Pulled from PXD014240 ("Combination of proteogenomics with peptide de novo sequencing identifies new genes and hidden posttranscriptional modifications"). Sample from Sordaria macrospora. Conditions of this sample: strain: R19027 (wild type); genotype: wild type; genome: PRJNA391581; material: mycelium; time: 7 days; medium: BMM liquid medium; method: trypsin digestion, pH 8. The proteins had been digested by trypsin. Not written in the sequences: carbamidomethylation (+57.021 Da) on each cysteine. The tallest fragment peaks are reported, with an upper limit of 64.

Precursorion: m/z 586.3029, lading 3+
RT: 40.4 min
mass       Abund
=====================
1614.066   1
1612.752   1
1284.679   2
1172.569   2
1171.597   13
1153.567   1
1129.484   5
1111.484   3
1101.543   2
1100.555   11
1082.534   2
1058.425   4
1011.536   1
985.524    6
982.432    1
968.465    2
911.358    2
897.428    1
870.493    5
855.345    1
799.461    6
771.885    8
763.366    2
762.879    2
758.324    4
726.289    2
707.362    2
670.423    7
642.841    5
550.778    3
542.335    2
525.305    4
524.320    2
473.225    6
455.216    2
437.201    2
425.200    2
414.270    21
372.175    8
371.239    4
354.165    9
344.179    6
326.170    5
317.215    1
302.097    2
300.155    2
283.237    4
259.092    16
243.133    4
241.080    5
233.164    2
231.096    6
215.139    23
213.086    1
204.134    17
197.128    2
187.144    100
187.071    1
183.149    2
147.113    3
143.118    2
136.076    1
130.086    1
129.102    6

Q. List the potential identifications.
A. TIEELADDAEKQPIGK
Conf.: 0.99

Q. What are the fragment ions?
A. 129.102 [y1-H2O], 130.086 [y1-NH3], 147.113 [y1], 187.071 [internal-AD], 187.144 [a2], 197.128 [b2-H2O], 204.134 [y2], 215.139 [b2], 231.096 [internal-EE-CO], 241.080 [internal-EE-H2O], 243.133 [internal-IE], 259.092 [internal-EE], 300.155 [internal-LAD], 302.097 [internal-ADD], 317.215 [y3], 326.170 [b3-H2O], 344.179 [b3], 354.165 [internal-IEE-H2O], 372.175 [internal-IEE], 414.270 [y4], 455.216 [b4-H2O], 473.225 [b4], 525.305 [y5-NH3], 542.335 [y5], 550.778 [y10 2+], 642.841 [y12 2+], 670.423 [y6], 707.362 [y13 2+], 762.879 [y14-H2O 2+], 763.366 [y14-NH3 2+], 771.885 [y14 2+], 799.461 [y7], 870.493 [y8], 985.524 [y9], 1082.534 [y10-H2O], 1100.555 [y10], 1153.567 [y11-H2O], 1171.597 [y11], 1284.679 [y12]

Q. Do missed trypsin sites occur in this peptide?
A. Cleavage was missed after K11, for a total of 1.

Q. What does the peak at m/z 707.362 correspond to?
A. What appears at m/z 707.362 is y13 2+, namely the last 13 residues (ELADDAEKQPIGK), charge 2+.

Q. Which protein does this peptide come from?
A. Eukaryotic translation initiation factor 2A (SMACR_06419, A0A8S8ZIL4), residues 112 to 127.